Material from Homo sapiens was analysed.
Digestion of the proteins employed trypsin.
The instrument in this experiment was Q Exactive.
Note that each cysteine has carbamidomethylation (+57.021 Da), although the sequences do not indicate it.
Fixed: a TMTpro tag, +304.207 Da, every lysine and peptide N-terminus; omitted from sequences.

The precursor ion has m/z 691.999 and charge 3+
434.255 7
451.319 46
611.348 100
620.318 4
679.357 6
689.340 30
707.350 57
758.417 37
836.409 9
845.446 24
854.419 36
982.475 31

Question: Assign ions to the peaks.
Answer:
mz,ion
434.26,b1
451.32,y1
611.35,y2
620.32,b3
679.36,a4
689.34,b4-H2O
707.35,b4
758.42,y3
836.41,b5-H2O
845.45,y4
854.42,b5
982.48,b6

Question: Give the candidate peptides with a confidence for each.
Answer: EEGSFQSCSFCK (prob. 99%)

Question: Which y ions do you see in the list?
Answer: y1, y2, y3 and y4.

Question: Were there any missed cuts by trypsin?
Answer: Zero.

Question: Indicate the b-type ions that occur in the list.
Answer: b1, b3, b4, b5 and b6.